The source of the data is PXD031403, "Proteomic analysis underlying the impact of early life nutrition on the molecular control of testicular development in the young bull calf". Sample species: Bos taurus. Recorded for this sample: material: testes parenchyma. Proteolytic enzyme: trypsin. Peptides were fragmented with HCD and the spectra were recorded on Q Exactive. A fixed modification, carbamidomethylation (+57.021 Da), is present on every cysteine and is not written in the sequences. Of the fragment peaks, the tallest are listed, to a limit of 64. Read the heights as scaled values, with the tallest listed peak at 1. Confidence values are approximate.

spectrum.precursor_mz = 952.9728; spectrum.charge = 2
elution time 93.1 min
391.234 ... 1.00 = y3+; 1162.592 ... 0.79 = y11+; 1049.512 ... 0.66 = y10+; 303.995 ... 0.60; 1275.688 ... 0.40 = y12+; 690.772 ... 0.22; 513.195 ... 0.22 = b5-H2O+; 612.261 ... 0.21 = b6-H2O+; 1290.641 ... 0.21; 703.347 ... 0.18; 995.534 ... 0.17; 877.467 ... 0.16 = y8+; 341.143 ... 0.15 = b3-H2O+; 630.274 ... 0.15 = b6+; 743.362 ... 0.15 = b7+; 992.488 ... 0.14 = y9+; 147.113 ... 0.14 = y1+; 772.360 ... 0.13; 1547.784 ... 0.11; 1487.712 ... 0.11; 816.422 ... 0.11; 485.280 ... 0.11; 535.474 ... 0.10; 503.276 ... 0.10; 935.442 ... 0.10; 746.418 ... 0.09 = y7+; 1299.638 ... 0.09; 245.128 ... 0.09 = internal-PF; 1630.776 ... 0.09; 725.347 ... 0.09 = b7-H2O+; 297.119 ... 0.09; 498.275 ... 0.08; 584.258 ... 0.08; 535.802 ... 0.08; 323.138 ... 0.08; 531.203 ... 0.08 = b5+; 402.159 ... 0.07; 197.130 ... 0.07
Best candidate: ETQGDVILGDMGQGIPFK
Estimated confidence: near certain, 99%
Mods: none
Formula: C83H133N21O28S
Mass error: -2.1 ppm
Bonds covered: 9 of 17
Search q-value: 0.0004
From protein: 18S rRNA (guanine-N(7))-methyltransferase (BUD23, Q58DP0)
Position in protein: 95-112
Residues the ladder does not order: E1-D5, G12-I15, P16-F17